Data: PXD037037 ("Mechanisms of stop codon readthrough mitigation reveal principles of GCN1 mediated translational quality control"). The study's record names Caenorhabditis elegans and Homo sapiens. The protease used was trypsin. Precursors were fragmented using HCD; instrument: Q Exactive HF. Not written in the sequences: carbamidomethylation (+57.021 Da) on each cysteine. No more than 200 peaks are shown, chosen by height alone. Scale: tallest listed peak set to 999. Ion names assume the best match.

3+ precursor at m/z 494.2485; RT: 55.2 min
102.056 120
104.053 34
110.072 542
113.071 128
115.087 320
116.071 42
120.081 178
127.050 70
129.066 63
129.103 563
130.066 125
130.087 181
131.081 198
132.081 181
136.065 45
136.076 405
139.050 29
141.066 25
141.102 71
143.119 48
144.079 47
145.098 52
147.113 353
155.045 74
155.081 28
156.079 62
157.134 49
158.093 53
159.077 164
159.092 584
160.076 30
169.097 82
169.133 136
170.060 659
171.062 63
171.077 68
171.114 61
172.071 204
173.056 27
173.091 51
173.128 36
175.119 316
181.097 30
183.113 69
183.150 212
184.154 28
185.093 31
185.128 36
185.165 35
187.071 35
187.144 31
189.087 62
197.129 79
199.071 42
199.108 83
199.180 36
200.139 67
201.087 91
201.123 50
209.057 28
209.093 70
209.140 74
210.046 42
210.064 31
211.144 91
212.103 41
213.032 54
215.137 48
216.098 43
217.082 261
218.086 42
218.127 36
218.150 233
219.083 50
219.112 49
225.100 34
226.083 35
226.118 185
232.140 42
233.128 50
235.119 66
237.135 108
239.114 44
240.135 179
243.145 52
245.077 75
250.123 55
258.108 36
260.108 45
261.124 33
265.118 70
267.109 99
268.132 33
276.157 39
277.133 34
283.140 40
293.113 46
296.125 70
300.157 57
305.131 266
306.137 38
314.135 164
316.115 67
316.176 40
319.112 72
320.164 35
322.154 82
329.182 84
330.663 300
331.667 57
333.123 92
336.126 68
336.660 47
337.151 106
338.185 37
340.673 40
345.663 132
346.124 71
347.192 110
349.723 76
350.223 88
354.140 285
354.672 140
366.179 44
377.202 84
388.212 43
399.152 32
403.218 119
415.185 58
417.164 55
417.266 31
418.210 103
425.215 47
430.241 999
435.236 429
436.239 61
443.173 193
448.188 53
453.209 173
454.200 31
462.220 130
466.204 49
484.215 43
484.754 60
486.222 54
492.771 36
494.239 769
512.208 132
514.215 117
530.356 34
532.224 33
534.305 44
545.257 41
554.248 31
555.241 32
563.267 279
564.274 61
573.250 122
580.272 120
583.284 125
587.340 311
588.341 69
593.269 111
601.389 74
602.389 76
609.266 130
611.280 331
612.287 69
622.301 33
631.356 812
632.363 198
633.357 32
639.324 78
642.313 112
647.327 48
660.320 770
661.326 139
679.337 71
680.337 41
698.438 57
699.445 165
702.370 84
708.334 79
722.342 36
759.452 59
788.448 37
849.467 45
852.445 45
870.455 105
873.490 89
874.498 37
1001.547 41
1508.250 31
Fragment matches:
660.32 y6
129.10 y1-H2O
110.07 immonium H
147.11 y1
611.28 b6
330.66 y6^2
354.14 internal SEH
563.27 y5
218.15 y2
131.08 a2
130.09 y1-NH3
453.21 internal SEHV
314.14 internal PTD
159.08 b2
354.67 b7^2
661.33 y6 isotope
345.66 b7-H2O^2
512.21 b5
462.22 y4
583.28 a6
102.06 immonium E
514.22 internal PTDEA
642.31 y6-H2O
593.27 b6-H2O
347.19 y3
870.46 y8
329.18 y3-H2O
322.15 y6-NH3^2
708.33 b7
346.12 internal TDE
296.13 internal PTD-H2O
612.29 b6 isotope
200.14 y2-H2O
316.12 internal DEA
564.27 y5 isotope
417.16 internal TDEA
201.12 y2-NH3
852.45 y8-H2O
366.18 internal EHV
484.22 a5
545.26 y5-H2O
680.34 a7
141.07 b2-H2O
ID: GTSEHVPLPTDEAK (99%)
Modified residues: none | Formula: C63H101N17O24 | Precursor error: +2.1 ppm | Bonds covered: 10 of 13 | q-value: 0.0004